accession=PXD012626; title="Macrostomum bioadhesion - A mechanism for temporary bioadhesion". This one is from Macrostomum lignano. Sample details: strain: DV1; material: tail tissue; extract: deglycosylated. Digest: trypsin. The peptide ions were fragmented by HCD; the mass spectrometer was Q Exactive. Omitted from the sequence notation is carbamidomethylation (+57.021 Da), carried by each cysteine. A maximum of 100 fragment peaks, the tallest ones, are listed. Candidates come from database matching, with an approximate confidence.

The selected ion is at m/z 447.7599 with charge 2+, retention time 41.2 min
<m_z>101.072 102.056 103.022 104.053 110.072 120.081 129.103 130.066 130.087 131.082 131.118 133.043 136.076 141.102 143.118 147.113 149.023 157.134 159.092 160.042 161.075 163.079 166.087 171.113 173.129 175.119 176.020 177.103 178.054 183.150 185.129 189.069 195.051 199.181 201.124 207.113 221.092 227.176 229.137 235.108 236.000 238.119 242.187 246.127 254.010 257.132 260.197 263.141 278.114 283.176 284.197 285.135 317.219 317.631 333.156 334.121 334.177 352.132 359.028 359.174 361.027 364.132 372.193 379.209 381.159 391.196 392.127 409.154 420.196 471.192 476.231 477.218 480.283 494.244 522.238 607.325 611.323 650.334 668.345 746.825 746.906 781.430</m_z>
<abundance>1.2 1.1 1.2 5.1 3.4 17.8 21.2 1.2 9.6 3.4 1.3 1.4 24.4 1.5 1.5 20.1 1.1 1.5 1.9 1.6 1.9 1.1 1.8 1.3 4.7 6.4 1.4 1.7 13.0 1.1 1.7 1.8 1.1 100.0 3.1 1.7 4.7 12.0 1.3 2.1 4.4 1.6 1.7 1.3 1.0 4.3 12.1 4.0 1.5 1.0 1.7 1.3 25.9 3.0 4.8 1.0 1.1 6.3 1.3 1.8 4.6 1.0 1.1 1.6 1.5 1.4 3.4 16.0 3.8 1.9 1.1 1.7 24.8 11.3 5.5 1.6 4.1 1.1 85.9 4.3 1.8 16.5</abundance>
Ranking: {"LIGMYGLK": "99%"}
Modified residues: none
Chemical formula: C42H71N9O10S
Calculated mass: 893.5045 Da
Error: +0.9 ppm
Matched intensity: 71%
Bond coverage: 7 of 7
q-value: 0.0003
Measured neutral mass: 893.505 Da
Order not fixed by the main ion series: none
Matched peaks: imm(M) (104.053) | y1-H2O (129.103) | y1-NH3 (130.087) | imm(Y) (136.076) | int IG-CO (143.118) | y1 (147.113) | int GM-CO (161.075) | int IG (171.113) | int GM (189.069) | a2 (199.181) | int YG (221.092) | b2 (227.176) | y2-H2O (242.187) | y2 (260.197) | b3 (284.197) | y3 (317.219) | int YGL (334.177) | int GMY (352.132) | int GMYG (409.154) | y4 (480.283) | y5 (611.323) | y6 (668.345) | y7 (781.430)